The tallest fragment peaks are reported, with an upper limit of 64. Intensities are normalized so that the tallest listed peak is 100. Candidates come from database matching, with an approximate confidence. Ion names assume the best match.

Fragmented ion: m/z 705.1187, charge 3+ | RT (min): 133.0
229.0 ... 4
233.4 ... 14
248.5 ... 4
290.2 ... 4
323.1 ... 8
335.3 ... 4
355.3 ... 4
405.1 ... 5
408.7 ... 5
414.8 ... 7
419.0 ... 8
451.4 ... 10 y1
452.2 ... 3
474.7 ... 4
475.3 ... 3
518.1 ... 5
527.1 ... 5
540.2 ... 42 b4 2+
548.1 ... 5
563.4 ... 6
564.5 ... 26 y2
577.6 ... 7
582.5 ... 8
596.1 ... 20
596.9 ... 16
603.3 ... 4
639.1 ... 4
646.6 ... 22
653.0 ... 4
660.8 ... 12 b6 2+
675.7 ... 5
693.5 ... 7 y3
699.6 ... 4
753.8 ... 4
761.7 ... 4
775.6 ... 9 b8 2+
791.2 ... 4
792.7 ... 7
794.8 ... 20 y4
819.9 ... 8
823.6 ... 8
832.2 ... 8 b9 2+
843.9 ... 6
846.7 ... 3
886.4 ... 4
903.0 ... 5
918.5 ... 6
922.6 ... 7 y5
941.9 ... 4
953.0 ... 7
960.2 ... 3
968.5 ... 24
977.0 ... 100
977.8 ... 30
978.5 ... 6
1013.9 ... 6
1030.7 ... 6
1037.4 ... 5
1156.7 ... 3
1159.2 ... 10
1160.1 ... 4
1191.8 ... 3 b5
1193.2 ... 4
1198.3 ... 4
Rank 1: [+304.2071]-K[+304.2071]VLELQTELK[+304.2071]
Confidence: near certain
Mods: a TMTpro tag on the N-terminus, a TMTpro tag on K1 and a TMTpro tag on K10
Chemical formula: C78[13C]21H172N16[15N]6O26
Intensity explained: 24%
Bond coverage: 6 of 9
Precursor neutral mass: 2112.334 Da
Order not fixed by the main ion series: K1-E4

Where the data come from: The sample analysed here came from Homo sapiens. Dynein immunoprecipitation; on-bead reduction, alkylation, trypsin digestion; TMTpro 18plex labelling, pooled, high-pH reverse-phase fractionation; nanoLC C18 on Orbitrap Eclipse with FAIMS (three compensation voltages), real-time search SPS-MS3 reporter quantification. Peptides were produced with trypsin as the protease. The spectra come from Orbitrap Eclipse, and fragmentation was by HCD. Expect fragment mass errors of up to 0.5 m/z.